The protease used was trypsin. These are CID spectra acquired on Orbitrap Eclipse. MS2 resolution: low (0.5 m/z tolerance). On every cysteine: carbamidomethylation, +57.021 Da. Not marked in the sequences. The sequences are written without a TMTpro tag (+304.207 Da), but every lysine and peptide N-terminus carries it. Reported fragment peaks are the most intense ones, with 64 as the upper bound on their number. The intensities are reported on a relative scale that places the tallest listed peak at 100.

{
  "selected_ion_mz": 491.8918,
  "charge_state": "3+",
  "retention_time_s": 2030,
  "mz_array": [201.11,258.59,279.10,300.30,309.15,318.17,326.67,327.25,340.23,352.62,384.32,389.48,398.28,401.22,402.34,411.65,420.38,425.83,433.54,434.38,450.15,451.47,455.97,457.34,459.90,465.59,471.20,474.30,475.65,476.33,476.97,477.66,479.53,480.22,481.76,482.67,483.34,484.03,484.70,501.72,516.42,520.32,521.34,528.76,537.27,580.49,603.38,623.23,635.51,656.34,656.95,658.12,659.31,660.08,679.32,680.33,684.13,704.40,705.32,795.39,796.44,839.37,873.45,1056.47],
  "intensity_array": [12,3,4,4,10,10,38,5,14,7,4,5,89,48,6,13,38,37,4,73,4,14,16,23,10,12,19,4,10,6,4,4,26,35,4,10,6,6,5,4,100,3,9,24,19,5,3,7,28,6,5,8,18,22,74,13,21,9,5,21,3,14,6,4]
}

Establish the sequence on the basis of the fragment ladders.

The precursor appears at m/z 491.8918 with charge 3+; its neutral mass is 1472.654 Da.

We read the y series from the C-terminus, starting from water plus a proton (19.018):
y 401.22: +382.20 = a gap, left open
y 516.42: +115.20 = D
y 679.32: +162.90 = Y
y 839.37: +160.05 = C(+57.02)
MH+ exceeds the last y ion by 634.29, corresponding to a gap, left open

b fragments, read from the N-terminus, starting with one proton (1.007):
b1 434.38: +433.37 = E with the terminal +304.21
b2 521.34: +86.96 = S
b3 635.51: +114.17 = N
b4 795.39: +159.88 = C(+57.02)

What the steps support is ESNCYD[382.20]; they leave the rest open.

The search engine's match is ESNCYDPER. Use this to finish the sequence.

PER weighs 382.196, for the gap of 382.20.
Peptide mass: 1472.653 Da (calculated).

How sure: 99%
Matched peaks:
ion	m/z
y_4	516.42
b_4++	398.28
y_5	679.32
b_1	434.38
y_3	401.22
y_6++	420.38
b_5++	480.22
b_3	635.51
b_4	795.39
b_6++	537.27
y_5++	340.23
y_6	839.37
y_6-NH3++ or y_6-H2O++	411.65
y_5 iso1	680.33
y_3++	201.11
b_3++	318.17
b_2	521.34
y_3 iso1	402.34
b_6-NH3	1056.47
y_4++	258.59
b_4 iso1	796.44